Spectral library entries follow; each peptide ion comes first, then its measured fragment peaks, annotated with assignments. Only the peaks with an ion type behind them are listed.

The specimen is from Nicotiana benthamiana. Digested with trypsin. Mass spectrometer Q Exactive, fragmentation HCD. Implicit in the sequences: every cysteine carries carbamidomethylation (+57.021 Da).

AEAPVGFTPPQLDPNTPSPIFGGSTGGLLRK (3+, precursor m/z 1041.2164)
1175.129/999 y23(2+)
551.281/435 int(PPQLD)
1798.975/342 y18
1486.834/283 y15
899.992/260 y18(2+)
201.087/230 b2
1225.656/227 y24(2+)
945.544/185 y10
169.133/173 int(PV-CO)
1327.706/160 y26(2+)
743.921/153 y15(2+)
773.381/152 b8
1092.616/147 y11
651.878/140 y13(2+)
197.128/122 int(PV)
502.267/120 int(PVGFT)
1302.756/117 y13
272.123/105 b3
1166.621/98 y23-NH3(2+)
672.341/93 b7
1126.595/90 y22(2+)
254.150/80 int(PVG)
1425.773/72 y28(2+)
401.218/72 int(PVGF)
173.092/69 a2
454.230/65 int(PQLD)
468.246/60 b5
1166.130/54 y23-H2O(2+)
1913.994/54 y19
313.151/53 int(PNT)
755.369/49 b8-H2O
644.340/47 a7
369.177/47 b4
525.267/47 b6
888.531/46 y9
1217.149/46 y24-NH3(2+)
169.097/43 int(AP)
1377.234/41 y27(2+)
212.102/40 int(PN)
1299.185/40 y25(2+)
891.488/38 y18-NH3(2+)
268.165/38 int(APV)
323.172/35 int(PPQ)
How sure: confident